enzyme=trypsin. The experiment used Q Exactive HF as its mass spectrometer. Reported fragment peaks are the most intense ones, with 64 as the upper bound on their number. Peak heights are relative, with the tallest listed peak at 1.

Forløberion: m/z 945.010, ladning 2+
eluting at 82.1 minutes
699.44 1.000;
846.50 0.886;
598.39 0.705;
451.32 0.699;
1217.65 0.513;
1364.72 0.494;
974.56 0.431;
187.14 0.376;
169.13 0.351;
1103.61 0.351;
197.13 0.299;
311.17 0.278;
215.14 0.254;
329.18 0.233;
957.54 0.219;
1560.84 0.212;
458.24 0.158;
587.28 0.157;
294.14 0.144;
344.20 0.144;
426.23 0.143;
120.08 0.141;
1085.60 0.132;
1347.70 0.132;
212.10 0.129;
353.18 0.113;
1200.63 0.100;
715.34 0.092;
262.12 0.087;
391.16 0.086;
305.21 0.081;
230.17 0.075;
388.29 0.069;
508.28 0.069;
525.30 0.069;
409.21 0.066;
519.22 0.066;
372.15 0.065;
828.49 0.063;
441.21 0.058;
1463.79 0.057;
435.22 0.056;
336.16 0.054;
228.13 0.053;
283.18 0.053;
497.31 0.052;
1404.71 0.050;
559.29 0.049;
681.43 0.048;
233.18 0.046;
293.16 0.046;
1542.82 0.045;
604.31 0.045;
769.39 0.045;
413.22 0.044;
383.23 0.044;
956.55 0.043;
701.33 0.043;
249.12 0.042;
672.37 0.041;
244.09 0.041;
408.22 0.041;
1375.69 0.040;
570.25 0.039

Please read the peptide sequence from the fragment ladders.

With a charge of 2+, the precursor at m/z 945.010 amounts to 1888.005 Da as a neutral molecule.

For the y series, read from the C-terminus and start from water plus a proton (19.018):
y1 451.32: +432.30 = K(+304.21)
y2 598.39: +147.07 = F
y3 699.44: +101.05 = T
y4 846.50: +147.06 = F
y5 974.56: +128.06 = Q
y6 1103.61: +129.05 = E
y7 1217.65: +114.04 = N
y8 1364.72: +147.07 = F
y9 1463.79: +99.07 = V
y10 1560.84: +97.05 = P
Subtract the last y ion from the whole peptide (MH+): 328.17 = an unassigned stretch

b-ion series, N-terminus onward, starting at 1.007 (a proton):
b2 215.14: +214.13 = a gap that may be L/I + T (this step gives no order)
b3 329.18: +114.04 = N
b4 426.23: +97.05 = P
b5 525.30: +99.07 = V
b6 672.37: +147.07 = F

Reading, N- to C-terminus: [gap 214.13]NPVFNEQFTFK[+304.2071] (unresolved stretches are given as masses).

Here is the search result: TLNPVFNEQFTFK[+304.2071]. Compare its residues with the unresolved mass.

214.13: TL, 214.132 by calculation
Its calculated mass is 1888.006 Da, and the precursor gives 1888.005.

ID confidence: 0.99
Matched peaks: 120.08 (immonium F) | 187.14 (a_2) | 197.13 (b_2-H2O) | 212.10 (int NP) | 215.14 (b_2) | 228.13 (int LN) | 244.09 (int NE) | 249.12 (int FT) | 262.12 (int FN) | 305.21 (whole tag) | 311.17 (b_3-H2O) | 329.18 (b_3) | 344.20 (int PVF) | 372.15 (int NEQ) | 391.16 (int FNE) | 408.22 (b_4-H2O) | 409.21 (b_4-NH3) | 426.23 (b_4) | 451.32 (y_1) | 458.24 (int NPVF) | 497.31 (a_5) | 508.28 (b_5-NH3) | 519.22 (int FNEQ) | 525.30 (b_5) | 587.28 (int PVFNE) | 598.39 (y_2) | 672.37 (b_6) | 681.43 (y_3-H2O) | 699.44 (y_3) | 715.34 (int PVFNEQ) | 769.39 (b_7-NH3) | 828.49 (y_4-H2O) | 846.50 (y_4) | 956.55 (y_5-H2O) | 957.54 (y_5-NH3) | 974.56 (y_5) | 1085.60 (y_6-H2O) | 1103.61 (y_6) | 1200.63 (y_7-NH3) | 1217.65 (y_7) | 1347.70 (y_8-NH3) | 1364.72 (y_8) | 1463.79 (y_9) | 1542.82 (y_10-H2O) | 1560.84 (y_10)